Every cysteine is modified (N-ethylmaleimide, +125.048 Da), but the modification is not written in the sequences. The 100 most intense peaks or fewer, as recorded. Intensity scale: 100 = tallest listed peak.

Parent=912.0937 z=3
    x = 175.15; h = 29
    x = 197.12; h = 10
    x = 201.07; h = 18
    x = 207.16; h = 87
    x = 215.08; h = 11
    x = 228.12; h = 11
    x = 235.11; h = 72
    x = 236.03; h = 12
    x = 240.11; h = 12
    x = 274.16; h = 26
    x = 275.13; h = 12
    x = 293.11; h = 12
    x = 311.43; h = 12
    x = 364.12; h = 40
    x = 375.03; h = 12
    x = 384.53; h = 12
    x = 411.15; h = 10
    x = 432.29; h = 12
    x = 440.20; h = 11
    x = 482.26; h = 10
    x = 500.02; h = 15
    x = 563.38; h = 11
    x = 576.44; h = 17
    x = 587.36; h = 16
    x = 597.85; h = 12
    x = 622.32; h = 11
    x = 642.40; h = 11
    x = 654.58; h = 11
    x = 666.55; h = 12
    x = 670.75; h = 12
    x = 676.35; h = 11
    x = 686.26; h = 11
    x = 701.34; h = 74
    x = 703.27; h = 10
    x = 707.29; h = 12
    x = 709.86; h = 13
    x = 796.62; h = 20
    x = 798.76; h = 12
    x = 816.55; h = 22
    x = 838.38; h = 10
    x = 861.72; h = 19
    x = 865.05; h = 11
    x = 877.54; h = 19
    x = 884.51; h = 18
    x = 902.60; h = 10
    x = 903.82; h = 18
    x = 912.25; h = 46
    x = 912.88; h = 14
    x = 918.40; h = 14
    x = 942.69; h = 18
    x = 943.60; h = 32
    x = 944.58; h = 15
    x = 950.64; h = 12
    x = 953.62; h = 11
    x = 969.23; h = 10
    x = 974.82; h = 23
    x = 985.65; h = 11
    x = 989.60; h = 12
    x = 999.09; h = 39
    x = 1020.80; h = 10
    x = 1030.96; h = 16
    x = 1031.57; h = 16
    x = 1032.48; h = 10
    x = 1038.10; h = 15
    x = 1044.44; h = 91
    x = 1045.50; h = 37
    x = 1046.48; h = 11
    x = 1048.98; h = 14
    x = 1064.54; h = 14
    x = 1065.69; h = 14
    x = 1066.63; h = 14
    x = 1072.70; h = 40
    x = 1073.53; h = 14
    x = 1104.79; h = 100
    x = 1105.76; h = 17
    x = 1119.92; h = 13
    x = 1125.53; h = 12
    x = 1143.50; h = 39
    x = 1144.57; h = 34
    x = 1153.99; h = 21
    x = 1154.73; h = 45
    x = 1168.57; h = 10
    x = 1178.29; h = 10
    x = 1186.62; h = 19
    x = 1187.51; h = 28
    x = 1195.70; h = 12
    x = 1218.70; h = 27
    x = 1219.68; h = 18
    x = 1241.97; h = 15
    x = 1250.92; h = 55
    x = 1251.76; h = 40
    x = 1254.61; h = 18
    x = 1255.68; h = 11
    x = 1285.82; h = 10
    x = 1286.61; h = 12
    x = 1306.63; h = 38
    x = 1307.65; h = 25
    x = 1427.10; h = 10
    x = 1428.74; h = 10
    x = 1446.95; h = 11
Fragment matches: 175.15 (y1) | 274.16 (y2) | 587.36 (y5) | 701.34 (y6) | 1044.44 (y8) | 1143.50 (y9) | 1306.63 (y10) | 1030.96 (y16^2+) | 1104.79 (y17^2+) | 1250.92 (y19^2+) | 235.11 (b2) | 364.12 (b3) | 943.60 (b7) | 1187.51 (b9) | 1428.74 (b11) | 796.62 (b12^2+) | 482.26 (y4-18) | 1125.53 (y9-18) | 207.16 (a2) | 944.58 (b7 M+1) | 1045.50 (y8 M+1) | 1144.57 (y9 M+1) | 1307.65 (y10 M+1)
First choice: YAEYFLRPM(+15.99)LQYVCDNSPEVR
Assignment confidence: secure
Mass error: +0.9 ppm
Matched intensity: 44%
Bonds covered: 13 of 20
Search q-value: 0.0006
From protein: Importin-5 (IPO5, O00410)
Residues: 902-922
Precursor neutral mass: 2733.259 Da

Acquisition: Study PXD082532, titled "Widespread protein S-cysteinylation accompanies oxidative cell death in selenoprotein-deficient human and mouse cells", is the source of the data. Organisms in this study: Homo sapiens and Mus musculus. Conditions of this sample: extract: in-gel tryptic digest. Protein digestion was performed with trypsin. Recorded with HCD fragmentation (instrument: Orbitrap Fusion Lumos). Fragment m/z values are accurate only to about 0.5.